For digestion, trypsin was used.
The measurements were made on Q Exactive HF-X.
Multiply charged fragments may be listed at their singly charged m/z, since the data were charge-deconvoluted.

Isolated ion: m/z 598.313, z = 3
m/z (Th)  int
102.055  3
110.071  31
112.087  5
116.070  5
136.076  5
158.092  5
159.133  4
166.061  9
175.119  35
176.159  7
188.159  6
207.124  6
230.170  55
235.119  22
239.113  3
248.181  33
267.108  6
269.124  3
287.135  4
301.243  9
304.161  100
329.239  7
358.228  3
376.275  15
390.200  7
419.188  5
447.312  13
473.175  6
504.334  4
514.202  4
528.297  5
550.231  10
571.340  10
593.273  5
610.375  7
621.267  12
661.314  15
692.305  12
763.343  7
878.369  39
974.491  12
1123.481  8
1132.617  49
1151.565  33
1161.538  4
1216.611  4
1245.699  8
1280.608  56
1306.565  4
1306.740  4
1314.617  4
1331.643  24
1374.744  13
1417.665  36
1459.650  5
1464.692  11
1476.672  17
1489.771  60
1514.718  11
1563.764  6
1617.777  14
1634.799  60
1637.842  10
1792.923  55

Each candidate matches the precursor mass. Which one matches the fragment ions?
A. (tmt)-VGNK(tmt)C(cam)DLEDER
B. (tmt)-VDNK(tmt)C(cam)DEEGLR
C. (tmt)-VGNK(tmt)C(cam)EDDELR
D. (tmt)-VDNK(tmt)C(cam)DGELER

Choice A ((tmt)-VGNK(tmt)C(cam)DLEDER). Matched b and y ions per candidate: 10 for A, 4 for B, 3 for C and 6 for D.

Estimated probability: 99%
Ions assigned:
| m/z | ion |
|---|---|
| 304.161 | y2+ |
| 1489.771 | b9+ |
| 1792.923 | prec+ |
| 230.170 | intact tag |
| 1132.617 | b6+ |
| 175.119 | y1+ |
| 661.314 | y5+ |
| 1374.744 | b8+ |
| 1464.692 | y10+ |
| 301.243 | a1+ |
| 1245.699 | b7+ |
| 329.239 | b1+ |
| 419.188 | y3+ |
| 112.087 | Imm-R-NH3 |
| 158.092 | y1-NH3+ |
| 287.135 | y2-NH3+ |
| 102.055 | Imm-E |